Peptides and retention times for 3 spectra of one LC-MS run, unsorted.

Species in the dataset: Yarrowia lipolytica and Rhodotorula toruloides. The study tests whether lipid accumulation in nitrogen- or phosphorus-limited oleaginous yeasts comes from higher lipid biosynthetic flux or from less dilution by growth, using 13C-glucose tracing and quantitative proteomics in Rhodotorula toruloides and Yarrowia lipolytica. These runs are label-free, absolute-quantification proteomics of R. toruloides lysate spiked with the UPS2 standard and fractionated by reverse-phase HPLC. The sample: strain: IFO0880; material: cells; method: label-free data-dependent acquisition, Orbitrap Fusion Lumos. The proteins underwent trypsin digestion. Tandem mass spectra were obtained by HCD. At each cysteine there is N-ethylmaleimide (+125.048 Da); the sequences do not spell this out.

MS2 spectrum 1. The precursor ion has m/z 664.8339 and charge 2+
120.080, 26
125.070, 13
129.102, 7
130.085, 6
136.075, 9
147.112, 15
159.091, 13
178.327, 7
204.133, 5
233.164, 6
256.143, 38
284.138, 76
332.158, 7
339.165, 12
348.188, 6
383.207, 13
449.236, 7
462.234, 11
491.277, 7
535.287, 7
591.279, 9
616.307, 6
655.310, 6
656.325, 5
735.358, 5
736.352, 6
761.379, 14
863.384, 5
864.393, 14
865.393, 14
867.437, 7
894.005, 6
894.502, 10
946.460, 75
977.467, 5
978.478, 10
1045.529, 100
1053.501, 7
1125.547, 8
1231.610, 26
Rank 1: PWVGQGLEWEK
Certainty: firm
Close rivals: nothing close
Fragment assignments: y1 at 147.112, y3 at 462.234, y4 at 591.279, y6 at 761.379, y8 at 946.460, y9 at 1045.529, y10 at 1231.610, y10++ at 616.307, b2 at 284.138, b3 at 383.207, b8 at 867.437, b9 at 1053.501, y1-H2O at 129.102, y1-NH3 at 130.085, a2 at 256.143, precursor-NH3++ at 656.325, imm. W at 159.091
tR = 63.5 min

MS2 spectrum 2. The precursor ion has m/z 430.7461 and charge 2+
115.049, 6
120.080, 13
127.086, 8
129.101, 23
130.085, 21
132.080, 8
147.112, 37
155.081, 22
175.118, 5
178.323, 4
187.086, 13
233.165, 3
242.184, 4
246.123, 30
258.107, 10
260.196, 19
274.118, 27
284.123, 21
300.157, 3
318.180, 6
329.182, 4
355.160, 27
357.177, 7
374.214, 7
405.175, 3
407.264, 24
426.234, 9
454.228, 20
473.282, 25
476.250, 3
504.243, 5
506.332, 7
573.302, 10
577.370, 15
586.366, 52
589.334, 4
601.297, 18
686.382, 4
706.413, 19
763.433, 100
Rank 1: PGEAVFLK
Certainty: firm
Close rivals: nothing close
Fragment assignments: y1 at 147.112, y2 at 260.196, y3 at 407.264, y4 at 506.332, y5 at 577.370, y6 at 706.413, y7 at 763.433, b2 at 155.081, b3 at 284.123, b4 at 355.160, b5 at 454.228, b6 at 601.297, y1-H2O at 129.101, y1-NH3 at 130.085, y2-H2O at 242.184, a2 at 127.086, a5 at 426.234, a6 at 573.302, int GEA at 258.107, int EAV at 300.157, int AVF at 318.180, int GEAV at 357.177, imm. F at 120.080
tR = 45.0 min

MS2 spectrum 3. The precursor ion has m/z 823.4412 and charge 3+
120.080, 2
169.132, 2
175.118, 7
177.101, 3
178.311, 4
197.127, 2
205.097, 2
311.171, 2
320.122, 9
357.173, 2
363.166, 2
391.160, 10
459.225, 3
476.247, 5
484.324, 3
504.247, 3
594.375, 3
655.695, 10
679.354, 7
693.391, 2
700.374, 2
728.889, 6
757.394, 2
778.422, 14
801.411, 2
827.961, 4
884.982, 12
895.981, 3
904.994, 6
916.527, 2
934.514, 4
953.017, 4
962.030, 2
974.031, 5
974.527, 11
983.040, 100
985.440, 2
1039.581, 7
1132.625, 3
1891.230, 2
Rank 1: GFDALPVNVVVPQTFNERPGRR
Certainty: firm
Close rivals: nothing close
Fragment assignments: y1 at 175.118, y11++ at 679.354, y12++ at 728.889, y13++ at 778.422, y14++ at 827.961, y15++ at 884.982, y16++ at 934.514, y17++ at 983.040, y18++ at 1039.581, y20++ at 1132.625, b2 at 205.097, b3 at 320.122, b4 at 391.160, b5 at 504.247, b7 at 700.374, y17-H2O++ at 974.031, y17-NH3++ at 974.527, a2 at 177.101, a4 at 363.166, a5 at 476.247, int PV-CO at 169.132, int PV at 197.127, int PVN at 311.171, imm. F at 120.080
tR = 81.8 min